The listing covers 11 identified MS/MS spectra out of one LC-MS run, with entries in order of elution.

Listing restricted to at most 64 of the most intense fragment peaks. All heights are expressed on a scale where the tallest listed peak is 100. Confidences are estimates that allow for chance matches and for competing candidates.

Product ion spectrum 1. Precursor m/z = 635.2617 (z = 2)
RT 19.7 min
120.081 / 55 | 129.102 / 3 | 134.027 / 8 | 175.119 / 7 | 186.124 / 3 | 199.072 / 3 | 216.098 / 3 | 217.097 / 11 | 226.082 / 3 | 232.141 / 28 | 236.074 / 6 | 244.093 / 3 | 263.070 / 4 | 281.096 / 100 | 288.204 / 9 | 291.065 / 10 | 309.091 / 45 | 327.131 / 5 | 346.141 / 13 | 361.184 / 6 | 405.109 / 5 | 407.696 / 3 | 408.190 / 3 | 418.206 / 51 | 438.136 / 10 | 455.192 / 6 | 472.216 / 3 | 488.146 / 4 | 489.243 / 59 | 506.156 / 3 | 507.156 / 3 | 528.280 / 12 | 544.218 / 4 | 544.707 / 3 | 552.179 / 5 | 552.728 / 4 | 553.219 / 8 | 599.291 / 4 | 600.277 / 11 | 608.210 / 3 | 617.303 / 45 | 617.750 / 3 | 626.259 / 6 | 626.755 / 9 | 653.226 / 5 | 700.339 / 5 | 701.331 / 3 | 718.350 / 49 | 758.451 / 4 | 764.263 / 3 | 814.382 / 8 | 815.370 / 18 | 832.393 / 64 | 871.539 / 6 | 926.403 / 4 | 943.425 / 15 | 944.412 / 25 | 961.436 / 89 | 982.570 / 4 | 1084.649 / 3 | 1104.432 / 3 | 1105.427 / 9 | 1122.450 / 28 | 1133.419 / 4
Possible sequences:
* FC[+58.0055]ENTQAGEGR 0.90
Fragment annotation:
120.081 / 55 = imm(F) | 129.102 / 3 = n/a | 134.027 / 8 = n/a | 175.119 / 7 = y1 | 186.124 / 3 = n/a | 199.072 / 3 = n/a | 216.098 / 3 = int(NT) | 217.097 / 11 = n/a | 226.082 / 3 = int(EN-H2O) | 232.141 / 28 = y2 | 236.074 / 6 = n/a | 244.093 / 3 = int(EN) | 263.070 / 4 = int(C[+58.0055]E-CO) | 281.096 / 100 = a2 | 288.204 / 9 = n/a | 291.065 / 10 = int(C[+58.0055]E) | 309.091 / 45 = b2 | 327.131 / 5 = n/a | 346.141 / 13 = n/a | 361.184 / 6 = y3 | 405.109 / 5 = int(C[+58.0055]EN) | 407.696 / 3 = y8-H2O 2+ | 408.190 / 3 = y8-NH3 2+ | 418.206 / 51 = y4 | 438.136 / 10 = b3 | 455.192 / 6 = n/a | 472.216 / 3 = y5-NH3 | 488.146 / 4 = n/a | 489.243 / 59 = y5 | 506.156 / 3 = int(C[+58.0055]ENT) | 507.156 / 3 = n/a | 528.280 / 12 = n/a | 544.218 / 4 = n/a | 544.707 / 3 = n/a | 552.179 / 5 = b4 | 552.728 / 4 = y10-H2O 2+ | 553.219 / 8 = y10-NH3 2+ | 599.291 / 4 = y6-H2O | 600.277 / 11 = y6-NH3 | 608.210 / 3 = n/a | 617.303 / 45 = y6 | 617.750 / 3 = n/a | 626.259 / 6 = parent-H2O 2+ | 626.755 / 9 = parent-NH3 2+ | 653.226 / 5 = b5 | 700.339 / 5 = y7-H2O | 701.331 / 3 = y7-H2O isotope | 718.350 / 49 = y7 | 758.451 / 4 = n/a | 764.263 / 3 = b6-NH3 | 814.382 / 8 = y8-H2O | 815.370 / 18 = y8-NH3 | 832.393 / 64 = y8 | 871.539 / 6 = n/a | 926.403 / 4 = n/a | 943.425 / 15 = y9-H2O | 944.412 / 25 = y9-NH3 | 961.436 / 89 = y9 | 982.570 / 4 = n/a | 1084.649 / 3 = n/a | 1104.432 / 3 = y10-H2O | 1105.427 / 9 = y10-NH3 | 1122.450 / 28 = y10 | 1133.419 / 4 = n/a

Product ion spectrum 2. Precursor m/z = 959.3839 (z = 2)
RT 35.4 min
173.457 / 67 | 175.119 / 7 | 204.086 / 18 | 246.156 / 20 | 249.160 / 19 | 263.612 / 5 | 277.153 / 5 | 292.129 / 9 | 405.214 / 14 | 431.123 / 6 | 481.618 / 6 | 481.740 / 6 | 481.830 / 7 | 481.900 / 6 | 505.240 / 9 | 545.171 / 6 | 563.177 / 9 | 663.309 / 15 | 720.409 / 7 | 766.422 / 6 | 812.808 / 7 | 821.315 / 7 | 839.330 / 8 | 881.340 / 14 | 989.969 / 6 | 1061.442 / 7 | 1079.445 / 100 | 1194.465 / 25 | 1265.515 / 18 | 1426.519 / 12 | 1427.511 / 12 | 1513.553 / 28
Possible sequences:
* LYQSC[+58.0055]ADPTGC[+58.0055]GTGSDAR 0.90
Fragment annotation:
173.457 / 67 = n/a | 175.119 / 7 = y1 | 204.086 / 18 = n/a | 246.156 / 20 = y2 | 249.160 / 19 = a2 | 263.612 / 5 = n/a | 277.153 / 5 = b2 | 292.129 / 9 = int(YQ) | 405.214 / 14 = b3 | 431.123 / 6 = n/a | 481.618 / 6 = n/a | 481.740 / 6 = n/a | 481.830 / 7 = n/a | 481.900 / 6 = n/a | 505.240 / 9 = y5 | 545.171 / 6 = n/a | 563.177 / 9 = n/a | 663.309 / 15 = y7 | 720.409 / 7 = n/a | 766.422 / 6 = n/a | 812.808 / 7 = y16-NH3 2+ | 821.315 / 7 = y16 2+ | 839.330 / 8 = b7 | 881.340 / 14 = y9 | 989.969 / 6 = n/a | 1061.442 / 7 = y11-H2O | 1079.445 / 100 = y11 | 1194.465 / 25 = y12 | 1265.515 / 18 = y13 | 1426.519 / 12 = y14 | 1427.511 / 12 = y14 isotope | 1513.553 / 28 = y15

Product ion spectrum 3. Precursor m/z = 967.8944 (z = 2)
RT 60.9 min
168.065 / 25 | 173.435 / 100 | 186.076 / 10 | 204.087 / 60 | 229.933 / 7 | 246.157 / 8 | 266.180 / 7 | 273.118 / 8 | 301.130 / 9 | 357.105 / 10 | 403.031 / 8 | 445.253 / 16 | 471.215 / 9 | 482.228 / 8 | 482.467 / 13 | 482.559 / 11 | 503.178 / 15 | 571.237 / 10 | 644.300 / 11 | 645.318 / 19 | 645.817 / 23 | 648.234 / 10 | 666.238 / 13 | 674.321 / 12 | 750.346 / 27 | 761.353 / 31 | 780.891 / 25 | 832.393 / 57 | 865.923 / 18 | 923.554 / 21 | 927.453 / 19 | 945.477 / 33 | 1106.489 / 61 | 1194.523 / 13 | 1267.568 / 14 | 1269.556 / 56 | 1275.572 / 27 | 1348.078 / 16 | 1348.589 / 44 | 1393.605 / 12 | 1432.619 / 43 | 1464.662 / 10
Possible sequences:
* DDSGQYYC[+58.0055]IASNDAGAAR 0.90
Fragment annotation:
168.065 / 25 = n/a | 173.435 / 100 = n/a | 186.076 / 10 = n/a | 204.087 / 60 = n/a | 229.933 / 7 = n/a | 246.157 / 8 = y2 | 266.180 / 7 = n/a | 273.118 / 8 = int(SGQ) | 301.130 / 9 = n/a | 357.105 / 10 = b4-H2O | 403.031 / 8 = n/a | 445.253 / 16 = y5 | 471.215 / 9 = n/a | 482.228 / 8 = n/a | 482.467 / 13 = n/a | 482.559 / 11 = n/a | 503.178 / 15 = b5 | 571.237 / 10 = n/a | 644.300 / 11 = n/a | 645.318 / 19 = n/a | 645.817 / 23 = n/a | 648.234 / 10 = n/a | 666.238 / 13 = b6 | 674.321 / 12 = y7 | 750.346 / 27 = n/a | 761.353 / 31 = y8 | 780.891 / 25 = n/a | 832.393 / 57 = y9 | 865.923 / 18 = n/a | 923.554 / 21 = n/a | 927.453 / 19 = n/a | 945.477 / 33 = y10 | 1106.489 / 61 = y11 | 1194.523 / 13 = n/a | 1267.568 / 14 = n/a | 1269.556 / 56 = y12 | 1275.572 / 27 = n/a | 1348.078 / 16 = n/a | 1348.589 / 44 = n/a | 1393.605 / 12 = n/a | 1432.619 / 43 = y13 | 1464.662 / 10 = n/a

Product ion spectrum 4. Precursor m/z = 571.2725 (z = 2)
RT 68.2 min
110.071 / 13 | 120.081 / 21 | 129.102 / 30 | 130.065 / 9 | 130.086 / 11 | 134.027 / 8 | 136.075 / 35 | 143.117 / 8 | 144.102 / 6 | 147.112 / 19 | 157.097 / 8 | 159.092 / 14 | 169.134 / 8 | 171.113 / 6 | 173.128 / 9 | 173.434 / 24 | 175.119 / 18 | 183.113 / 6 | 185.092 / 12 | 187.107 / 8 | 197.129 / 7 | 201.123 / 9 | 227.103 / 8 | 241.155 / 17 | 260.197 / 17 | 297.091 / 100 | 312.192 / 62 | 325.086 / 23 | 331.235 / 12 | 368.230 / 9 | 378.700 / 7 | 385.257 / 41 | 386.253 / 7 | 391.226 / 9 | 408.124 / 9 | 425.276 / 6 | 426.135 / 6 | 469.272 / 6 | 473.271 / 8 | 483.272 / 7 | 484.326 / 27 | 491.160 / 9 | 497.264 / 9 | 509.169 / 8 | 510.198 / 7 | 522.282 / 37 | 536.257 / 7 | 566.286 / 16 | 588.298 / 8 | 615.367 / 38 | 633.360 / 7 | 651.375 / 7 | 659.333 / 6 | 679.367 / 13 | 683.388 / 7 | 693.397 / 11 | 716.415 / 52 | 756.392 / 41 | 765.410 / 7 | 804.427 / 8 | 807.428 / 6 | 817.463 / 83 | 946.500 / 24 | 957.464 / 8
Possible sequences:
* C[+58.0055]YTTMVPLR 0.90
Fragment annotation:
110.071 / 13 = n/a | 120.081 / 21 = n/a | 129.102 / 30 = n/a | 130.065 / 9 = n/a | 130.086 / 11 = n/a | 134.027 / 8 = a1 | 136.075 / 35 = imm(Y) | 143.117 / 8 = n/a | 144.102 / 6 = n/a | 147.112 / 19 = n/a | 157.097 / 8 = n/a | 159.092 / 14 = n/a | 169.134 / 8 = int(VP-CO) | 171.113 / 6 = n/a | 173.128 / 9 = n/a | 173.434 / 24 = n/a | 175.119 / 18 = y1 | 183.113 / 6 = n/a | 185.092 / 12 = n/a | 187.107 / 8 = n/a | 197.129 / 7 = int(VP) | 201.123 / 9 = n/a | 227.103 / 8 = n/a | 241.155 / 17 = n/a | 260.197 / 17 = n/a | 297.091 / 100 = a2 | 312.192 / 62 = n/a | 325.086 / 23 = b2 | 331.235 / 12 = n/a | 368.230 / 9 = y3-NH3 | 378.700 / 7 = n/a | 385.257 / 41 = y3 | 386.253 / 7 = y3 isotope | 391.226 / 9 = n/a | 408.124 / 9 = b3-H2O | 425.276 / 6 = n/a | 426.135 / 6 = b3 | 469.272 / 6 = n/a | 473.271 / 8 = n/a | 483.272 / 7 = n/a | 484.326 / 27 = y4 | 491.160 / 9 = n/a | 497.264 / 9 = n/a | 509.169 / 8 = b4-H2O | 510.198 / 7 = n/a | 522.282 / 37 = n/a | 536.257 / 7 = n/a | 566.286 / 16 = n/a | 588.298 / 8 = n/a | 615.367 / 38 = y5 | 633.360 / 7 = n/a | 651.375 / 7 = n/a | 659.333 / 6 = n/a | 679.367 / 13 = n/a | 683.388 / 7 = n/a | 693.397 / 11 = n/a | 716.415 / 52 = y6 | 756.392 / 41 = n/a | 765.410 / 7 = n/a | 804.427 / 8 = n/a | 807.428 / 6 = n/a | 817.463 / 83 = y7 | 946.500 / 24 = n/a | 957.464 / 8 = n/a

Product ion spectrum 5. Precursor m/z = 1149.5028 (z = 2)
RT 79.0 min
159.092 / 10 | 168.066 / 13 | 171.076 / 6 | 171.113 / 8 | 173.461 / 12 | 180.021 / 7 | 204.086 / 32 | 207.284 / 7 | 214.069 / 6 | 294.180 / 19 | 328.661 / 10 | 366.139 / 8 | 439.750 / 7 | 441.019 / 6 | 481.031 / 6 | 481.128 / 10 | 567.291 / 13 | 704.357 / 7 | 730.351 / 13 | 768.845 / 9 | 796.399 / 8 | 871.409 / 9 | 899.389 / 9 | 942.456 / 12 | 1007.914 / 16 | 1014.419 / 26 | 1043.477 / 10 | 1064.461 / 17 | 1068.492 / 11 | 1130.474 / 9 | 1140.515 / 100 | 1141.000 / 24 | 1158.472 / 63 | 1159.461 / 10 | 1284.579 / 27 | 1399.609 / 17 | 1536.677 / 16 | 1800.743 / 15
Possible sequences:
* AVLTC[+58.0055]SEHDGSPPSEYSWFK 0.90
Fragment annotation:
159.092 / 10 = imm(W) | 168.066 / 13 = n/a | 171.076 / 6 = n/a | 171.113 / 8 = b2 | 173.461 / 12 = n/a | 180.021 / 7 = n/a | 204.086 / 32 = n/a | 207.284 / 7 = n/a | 214.069 / 6 = n/a | 294.180 / 19 = y2 | 328.661 / 10 = n/a | 366.139 / 8 = n/a | 439.750 / 7 = n/a | 441.019 / 6 = n/a | 481.031 / 6 = n/a | 481.128 / 10 = n/a | 567.291 / 13 = y4 | 704.357 / 7 = n/a | 730.351 / 13 = y5 | 768.845 / 9 = y13 2+ | 796.399 / 8 = n/a | 871.409 / 9 = n/a | 899.389 / 9 = b8 | 942.456 / 12 = n/a | 1007.914 / 16 = y17 2+ | 1014.419 / 26 = b9 | 1043.477 / 10 = y8 | 1064.461 / 17 = y18 2+ | 1068.492 / 11 = n/a | 1130.474 / 9 = a11 | 1140.515 / 100 = y9 | 1141.000 / 24 = parent-NH3 2+ | 1158.472 / 63 = b11 | 1159.461 / 10 = b11 isotope | 1284.579 / 27 = y11 | 1399.609 / 17 = y12 | 1536.677 / 16 = y13 | 1800.743 / 15 = b17-H2O

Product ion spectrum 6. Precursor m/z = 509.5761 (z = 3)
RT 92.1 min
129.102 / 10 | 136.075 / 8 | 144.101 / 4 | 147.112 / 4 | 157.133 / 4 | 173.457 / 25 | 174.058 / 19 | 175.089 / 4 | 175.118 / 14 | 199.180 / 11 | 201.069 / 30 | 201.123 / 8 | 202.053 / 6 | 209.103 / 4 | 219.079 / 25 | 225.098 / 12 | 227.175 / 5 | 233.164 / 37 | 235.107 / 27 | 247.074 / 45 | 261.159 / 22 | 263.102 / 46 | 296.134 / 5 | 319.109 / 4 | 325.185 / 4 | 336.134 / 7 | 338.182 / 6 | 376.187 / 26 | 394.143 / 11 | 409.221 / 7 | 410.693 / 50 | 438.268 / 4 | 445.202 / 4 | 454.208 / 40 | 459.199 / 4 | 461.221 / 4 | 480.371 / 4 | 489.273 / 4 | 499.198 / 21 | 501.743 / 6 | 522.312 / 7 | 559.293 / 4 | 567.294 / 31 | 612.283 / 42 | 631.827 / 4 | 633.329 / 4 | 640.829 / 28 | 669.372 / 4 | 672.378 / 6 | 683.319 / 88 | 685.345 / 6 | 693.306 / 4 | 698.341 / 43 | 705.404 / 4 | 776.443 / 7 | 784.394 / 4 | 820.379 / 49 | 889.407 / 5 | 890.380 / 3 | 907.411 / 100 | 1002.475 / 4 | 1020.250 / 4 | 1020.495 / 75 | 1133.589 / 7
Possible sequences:
* MDFILSHALYC[+58.0055]R 0.90
Fragment annotation:
129.102 / 10 = n/a | 136.075 / 8 = imm(Y) | 144.101 / 4 = n/a | 147.112 / 4 = n/a | 157.133 / 4 = n/a | 173.457 / 25 = n/a | 174.058 / 19 = n/a | 175.089 / 4 = n/a | 175.118 / 14 = y1 | 199.180 / 11 = int(IL-CO) | 201.069 / 30 = n/a | 201.123 / 8 = int(LS) | 202.053 / 6 = n/a | 209.103 / 4 = int(HA) | 219.079 / 25 = a2 | 225.098 / 12 = int(SH) | 227.175 / 5 = int(IL) | 233.164 / 37 = int(FI-CO) | 235.107 / 27 = int(DF-CO) | 247.074 / 45 = b2 | 261.159 / 22 = int(FI) | 263.102 / 46 = int(DF) | 296.134 / 5 = int(SHA) | 319.109 / 4 = y2-NH3 | 325.185 / 4 = n/a | 336.134 / 7 = y2 | 338.182 / 6 = int(LSH) | 376.187 / 26 = int(DFI) | 394.143 / 11 = b3 | 409.221 / 7 = int(LSHA) | 410.693 / 50 = y6 2+ | 438.268 / 4 = n/a | 445.202 / 4 = y7-H2O 2+ | 454.208 / 40 = y7 2+ | 459.199 / 4 = n/a | 461.221 / 4 = n/a | 480.371 / 4 = n/a | 489.273 / 4 = int(DFIL) | 499.198 / 21 = y3 | 501.743 / 6 = y8-H2O 2+ | 522.312 / 7 = n/a | 559.293 / 4 = n/a | 567.294 / 31 = y9 2+ | 612.283 / 42 = y4 | 631.827 / 4 = y10-H2O 2+ | 633.329 / 4 = n/a | 640.829 / 28 = y10 2+ | 669.372 / 4 = n/a | 672.378 / 6 = n/a | 683.319 / 88 = y5 | 685.345 / 6 = n/a | 693.306 / 4 = n/a | 698.341 / 43 = y11 2+ | 705.404 / 4 = n/a | 776.443 / 7 = n/a | 784.394 / 4 = n/a | 820.379 / 49 = y6 | 889.407 / 5 = y7-H2O | 890.380 / 3 = y7-NH3 | 907.411 / 100 = y7 | 1002.475 / 4 = y8-H2O | 1020.250 / 4 = n/a | 1020.495 / 75 = y8 | 1133.589 / 7 = y9

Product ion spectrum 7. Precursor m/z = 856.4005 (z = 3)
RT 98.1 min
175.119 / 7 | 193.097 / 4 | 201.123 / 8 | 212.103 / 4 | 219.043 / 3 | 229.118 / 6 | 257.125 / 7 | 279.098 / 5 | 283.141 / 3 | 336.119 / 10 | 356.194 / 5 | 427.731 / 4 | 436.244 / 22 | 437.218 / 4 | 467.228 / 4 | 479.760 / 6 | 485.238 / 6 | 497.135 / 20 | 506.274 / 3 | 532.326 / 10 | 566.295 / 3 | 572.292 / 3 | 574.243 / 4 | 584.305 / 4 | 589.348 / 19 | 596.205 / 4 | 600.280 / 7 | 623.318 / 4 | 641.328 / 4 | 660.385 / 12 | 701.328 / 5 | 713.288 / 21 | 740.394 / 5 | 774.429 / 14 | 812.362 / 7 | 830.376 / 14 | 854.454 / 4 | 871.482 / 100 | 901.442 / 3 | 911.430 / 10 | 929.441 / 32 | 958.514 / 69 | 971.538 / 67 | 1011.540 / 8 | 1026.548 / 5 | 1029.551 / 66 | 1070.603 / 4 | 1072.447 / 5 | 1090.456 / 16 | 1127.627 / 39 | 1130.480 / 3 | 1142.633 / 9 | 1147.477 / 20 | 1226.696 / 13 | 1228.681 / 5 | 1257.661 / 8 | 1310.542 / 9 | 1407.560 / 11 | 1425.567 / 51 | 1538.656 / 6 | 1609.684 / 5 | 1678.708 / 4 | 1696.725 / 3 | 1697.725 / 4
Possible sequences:
* EGLHYTEVC[+58.0055]GYDIASPNAGPLFR 0.90
Fragment annotation:
175.119 / 7 = y1 | 193.097 / 4 = n/a | 201.123 / 8 = int(EV-CO) | 212.103 / 4 = int(PN) | 219.043 / 3 = int(C[+58.0055]G) | 229.118 / 6 = int(EV) | 257.125 / 7 = n/a | 279.098 / 5 = int(YD) | 283.141 / 3 = int(PNA) | 336.119 / 10 = int(GYD) | 356.194 / 5 = n/a | 427.731 / 4 = y8-NH3 2+ | 436.244 / 22 = y8 2+ | 437.218 / 4 = b4 | 467.228 / 4 = n/a | 479.760 / 6 = y9 2+ | 485.238 / 6 = n/a | 497.135 / 20 = int(C[+58.0055]GYD) | 506.274 / 3 = y10-H2O 2+ | 532.326 / 10 = y4 | 566.295 / 3 = n/a | 572.292 / 3 = a5 | 574.243 / 4 = b10 2+ | 584.305 / 4 = n/a | 589.348 / 19 = y5 | 596.205 / 4 = n/a | 600.280 / 7 = b5 | 623.318 / 4 = n/a | 641.328 / 4 = n/a | 660.385 / 12 = y6 | 701.328 / 5 = b6 | 713.288 / 21 = b12 2+ | 740.394 / 5 = n/a | 774.429 / 14 = y7 | 812.362 / 7 = b7-H2O | 830.376 / 14 = b7 | 854.454 / 4 = y8-NH3 | 871.482 / 100 = y8 | 901.442 / 3 = a8 | 911.430 / 10 = b8-H2O | 929.441 / 32 = b8 | 958.514 / 69 = y9 | 971.538 / 67 = n/a | 1011.540 / 8 = y10-H2O | 1026.548 / 5 = n/a | 1029.551 / 66 = y10 | 1070.603 / 4 = n/a | 1072.447 / 5 = b9-H2O | 1090.456 / 16 = b9 | 1127.627 / 39 = n/a | 1130.480 / 3 = n/a | 1142.633 / 9 = y11 | 1147.477 / 20 = b10 | 1226.696 / 13 = n/a | 1228.681 / 5 = n/a | 1257.661 / 8 = y12 | 1310.542 / 9 = b11 | 1407.560 / 11 = b12-H2O | 1425.567 / 51 = b12 | 1538.656 / 6 = b13 | 1609.684 / 5 = b14 | 1678.708 / 4 = b15-H2O | 1696.725 / 3 = b15 | 1697.725 / 4 = b15 isotope

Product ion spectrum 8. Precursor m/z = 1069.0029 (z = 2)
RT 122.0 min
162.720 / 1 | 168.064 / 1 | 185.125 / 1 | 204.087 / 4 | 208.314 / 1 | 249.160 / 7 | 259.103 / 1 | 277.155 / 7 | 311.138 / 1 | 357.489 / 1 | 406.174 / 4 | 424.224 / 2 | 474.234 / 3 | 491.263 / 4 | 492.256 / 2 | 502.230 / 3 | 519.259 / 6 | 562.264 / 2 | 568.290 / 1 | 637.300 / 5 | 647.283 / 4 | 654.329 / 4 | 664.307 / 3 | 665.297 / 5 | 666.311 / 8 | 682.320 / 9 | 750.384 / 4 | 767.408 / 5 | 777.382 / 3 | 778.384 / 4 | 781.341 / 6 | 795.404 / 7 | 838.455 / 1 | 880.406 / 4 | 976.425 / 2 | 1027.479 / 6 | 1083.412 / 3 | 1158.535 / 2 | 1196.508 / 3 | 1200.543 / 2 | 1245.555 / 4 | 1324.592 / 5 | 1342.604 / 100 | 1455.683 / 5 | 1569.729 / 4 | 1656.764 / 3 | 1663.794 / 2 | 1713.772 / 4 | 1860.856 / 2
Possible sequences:
* IYFGSNIPSMFVDSSC[+58.0055]ALK 0.90
Fragment annotation:
162.720 / 1 = n/a | 168.064 / 1 = n/a | 185.125 / 1 = int(AL) | 204.087 / 4 = n/a | 208.314 / 1 = n/a | 249.160 / 7 = a2 | 259.103 / 1 = int(GSN) | 277.155 / 7 = b2 | 311.138 / 1 = int(YF) | 357.489 / 1 = n/a | 406.174 / 4 = int(FGSN) | 424.224 / 2 = b3 | 474.234 / 3 = y4-H2O | 491.263 / 4 = n/a | 492.256 / 2 = n/a | 502.230 / 3 = n/a | 519.259 / 6 = n/a | 562.264 / 2 = int(PSMFV) | 568.290 / 1 = n/a | 637.300 / 5 = n/a | 647.283 / 4 = n/a | 654.329 / 4 = a6 | 664.307 / 3 = b6-H2O | 665.297 / 5 = b6-NH3 | 666.311 / 8 = y6 | 682.320 / 9 = b6 | 750.384 / 4 = n/a | 767.408 / 5 = a7 | 777.382 / 3 = n/a | 778.384 / 4 = b7-NH3 | 781.341 / 6 = y7 | 795.404 / 7 = b7 | 838.455 / 1 = n/a | 880.406 / 4 = y8 | 976.425 / 2 = n/a | 1027.479 / 6 = y9 | 1083.412 / 3 = n/a | 1158.535 / 2 = n/a | 1196.508 / 3 = n/a | 1200.543 / 2 = n/a | 1245.555 / 4 = y11 | 1324.592 / 5 = y12-H2O | 1342.604 / 100 = y12 | 1455.683 / 5 = y13 | 1569.729 / 4 = y14 | 1656.764 / 3 = y15 | 1663.794 / 2 = n/a | 1713.772 / 4 = y16 | 1860.856 / 2 = y17

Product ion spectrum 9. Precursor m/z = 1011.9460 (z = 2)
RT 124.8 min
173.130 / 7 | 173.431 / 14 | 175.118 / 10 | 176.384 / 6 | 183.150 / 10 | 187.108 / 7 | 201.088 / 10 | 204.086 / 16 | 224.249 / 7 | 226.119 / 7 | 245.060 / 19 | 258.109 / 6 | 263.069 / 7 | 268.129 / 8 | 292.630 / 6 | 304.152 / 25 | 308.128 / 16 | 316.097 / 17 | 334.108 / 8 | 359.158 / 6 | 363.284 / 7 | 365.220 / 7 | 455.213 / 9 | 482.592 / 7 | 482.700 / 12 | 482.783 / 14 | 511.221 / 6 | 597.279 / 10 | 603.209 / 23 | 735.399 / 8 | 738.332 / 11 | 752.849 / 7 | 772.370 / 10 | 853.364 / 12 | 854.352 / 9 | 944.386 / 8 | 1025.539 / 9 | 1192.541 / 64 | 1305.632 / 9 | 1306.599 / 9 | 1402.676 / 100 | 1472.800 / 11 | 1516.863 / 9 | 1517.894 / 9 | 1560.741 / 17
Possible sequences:
* C[+58.0055]TAEGTPLPEIDWMIC[+58.0055]K 0.90
Fragment annotation:
173.130 / 7 = n/a | 173.431 / 14 = n/a | 175.118 / 10 = n/a | 176.384 / 6 = n/a | 183.150 / 10 = n/a | 187.108 / 7 = n/a | 201.088 / 10 = int(AE) | 204.086 / 16 = n/a | 224.249 / 7 = n/a | 226.119 / 7 = n/a | 245.060 / 19 = b2-H2O | 258.109 / 6 = int(AEG) | 263.069 / 7 = b2 | 268.129 / 8 = n/a | 292.630 / 6 = n/a | 304.152 / 25 = n/a | 308.128 / 16 = y2 | 316.097 / 17 = b3-H2O | 334.108 / 8 = b3 | 359.158 / 6 = int(TAEG) | 363.284 / 7 = n/a | 365.220 / 7 = n/a | 455.213 / 9 = int(PEID) | 482.592 / 7 = n/a | 482.700 / 12 = n/a | 482.783 / 14 = n/a | 511.221 / 6 = n/a | 597.279 / 10 = n/a | 603.209 / 23 = b6-H2O | 735.399 / 8 = n/a | 738.332 / 11 = y5 | 752.849 / 7 = n/a | 772.370 / 10 = y13-NH3 2+ | 853.364 / 12 = y6 | 854.352 / 9 = n/a | 944.386 / 8 = n/a | 1025.539 / 9 = n/a | 1192.541 / 64 = y9 | 1305.632 / 9 = y10 | 1306.599 / 9 = n/a | 1402.676 / 100 = y11 | 1472.800 / 11 = n/a | 1516.863 / 9 = n/a | 1517.894 / 9 = n/a | 1560.741 / 17 = y13

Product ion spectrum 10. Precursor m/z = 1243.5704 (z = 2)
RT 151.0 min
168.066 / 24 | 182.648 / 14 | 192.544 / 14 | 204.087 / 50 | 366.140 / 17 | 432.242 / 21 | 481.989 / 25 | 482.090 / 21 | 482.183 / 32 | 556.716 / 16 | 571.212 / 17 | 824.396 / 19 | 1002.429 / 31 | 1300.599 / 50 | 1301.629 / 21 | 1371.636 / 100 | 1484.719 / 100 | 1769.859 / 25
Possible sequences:
* QAC[+58.0055]LDQDAVIASFDQLYDAWR 0.90
Fragment annotation:
168.066 / 24 = n/a | 182.648 / 14 = n/a | 192.544 / 14 = n/a | 204.087 / 50 = n/a | 366.140 / 17 = n/a | 432.242 / 21 = y3 | 481.989 / 25 = n/a | 482.090 / 21 = n/a | 482.183 / 32 = n/a | 556.716 / 16 = n/a | 571.212 / 17 = b5-H2O | 824.396 / 19 = n/a | 1002.429 / 31 = b9 | 1300.599 / 50 = y10 | 1301.629 / 21 = n/a | 1371.636 / 100 = y11 | 1484.719 / 100 = y12 | 1769.859 / 25 = y15

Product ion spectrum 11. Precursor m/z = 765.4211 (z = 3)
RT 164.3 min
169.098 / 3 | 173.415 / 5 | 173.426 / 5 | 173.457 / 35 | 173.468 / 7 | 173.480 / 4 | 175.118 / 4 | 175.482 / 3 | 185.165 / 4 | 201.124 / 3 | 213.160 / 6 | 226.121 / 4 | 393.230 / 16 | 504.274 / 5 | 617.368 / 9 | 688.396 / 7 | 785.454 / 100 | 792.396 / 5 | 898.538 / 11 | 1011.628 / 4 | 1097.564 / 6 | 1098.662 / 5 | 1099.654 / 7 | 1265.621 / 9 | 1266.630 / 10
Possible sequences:
* IVGLC[+58.0055]TFFTGVSLLPAISIER 0.90
Fragment annotation:
169.098 / 3 = int(PA) | 173.415 / 5 = n/a | 173.426 / 5 = n/a | 173.457 / 35 = n/a | 173.468 / 7 = n/a | 173.480 / 4 = n/a | 175.118 / 4 = y1 | 175.482 / 3 = n/a | 185.165 / 4 = a2 | 201.124 / 3 = int(SL) | 213.160 / 6 = b2 | 226.121 / 4 = n/a | 393.230 / 16 = y7 2+ | 504.274 / 5 = y4 | 617.368 / 9 = y5 | 688.396 / 7 = y6 | 785.454 / 100 = y7 | 792.396 / 5 = b7 | 898.538 / 11 = y8 | 1011.628 / 4 = y9 | 1097.564 / 6 = b10 | 1098.662 / 5 = y10 | 1099.654 / 7 = y10 isotope | 1265.621 / 9 = b12-H2O | 1266.630 / 10 = b12-H2O isotope

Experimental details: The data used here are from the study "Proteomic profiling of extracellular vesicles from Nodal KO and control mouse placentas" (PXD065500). The sample derives from Mus musculus. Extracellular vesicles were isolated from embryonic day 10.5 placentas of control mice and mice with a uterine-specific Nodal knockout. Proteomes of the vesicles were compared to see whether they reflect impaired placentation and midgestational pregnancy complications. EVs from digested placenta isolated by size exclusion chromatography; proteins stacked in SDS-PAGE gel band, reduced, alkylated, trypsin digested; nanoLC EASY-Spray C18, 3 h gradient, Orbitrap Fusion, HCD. Conditions of this sample: material: placental extracellular vesicles; time: embryonic day 10.5; extract: size exclusion chromatography EVs, gel band. Enzymatic digestion was performed using trypsin. The mass spectrometer used for acquisition was Orbitrap Fusion.